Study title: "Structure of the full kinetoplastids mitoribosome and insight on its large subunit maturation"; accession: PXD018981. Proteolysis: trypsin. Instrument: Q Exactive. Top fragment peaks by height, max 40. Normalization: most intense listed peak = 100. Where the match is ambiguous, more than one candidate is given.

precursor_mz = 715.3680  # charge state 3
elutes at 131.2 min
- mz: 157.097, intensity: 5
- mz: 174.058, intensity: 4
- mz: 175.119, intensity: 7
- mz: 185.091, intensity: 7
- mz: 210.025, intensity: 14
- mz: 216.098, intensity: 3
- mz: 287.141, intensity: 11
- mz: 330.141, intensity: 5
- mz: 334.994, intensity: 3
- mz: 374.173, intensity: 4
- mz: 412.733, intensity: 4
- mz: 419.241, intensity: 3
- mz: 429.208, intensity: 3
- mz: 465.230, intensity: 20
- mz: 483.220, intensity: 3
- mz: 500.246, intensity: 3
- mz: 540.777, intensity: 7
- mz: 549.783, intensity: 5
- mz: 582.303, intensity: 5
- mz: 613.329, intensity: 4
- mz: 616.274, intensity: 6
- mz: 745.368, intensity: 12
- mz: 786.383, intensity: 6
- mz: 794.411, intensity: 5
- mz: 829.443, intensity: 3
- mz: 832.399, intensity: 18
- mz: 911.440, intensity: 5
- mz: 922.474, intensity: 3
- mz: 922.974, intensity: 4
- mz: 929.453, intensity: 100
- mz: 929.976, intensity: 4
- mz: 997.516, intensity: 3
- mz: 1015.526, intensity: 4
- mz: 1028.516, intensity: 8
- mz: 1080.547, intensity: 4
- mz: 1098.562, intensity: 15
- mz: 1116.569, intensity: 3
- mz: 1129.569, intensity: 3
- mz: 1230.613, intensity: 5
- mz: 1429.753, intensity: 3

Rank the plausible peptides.
[Acetyl]-MLSQNVAKTTVPSYYMIR
Confidence in the match: very high

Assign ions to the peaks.
157.097 -> int. PS-CO; 174.058 -> b(1); 175.119 -> y(1); 185.091 -> int. PS; 216.098 -> int. SQ; 287.141 -> b(2); 330.141 -> int. SQN; 374.173 -> b(3); 419.241 -> y(3); 429.208 -> int. SQNV; 465.230 -> y(7)^2; 549.783 -> b(10)-H2O^2; 582.303 -> y(4); 616.274 -> b(5); 745.368 -> y(5); 786.383 -> b(7); 832.399 -> y(6); 911.440 -> y(7)-H2O; 929.453 -> y(7); 997.516 -> b(9)-H2O; 1015.526 -> b(9); 1028.516 -> y(8); 1098.562 -> b(10)-H2O; 1116.569 -> b(10); 1129.569 -> y(9); 1230.613 -> y(10); 1429.753 -> y(12)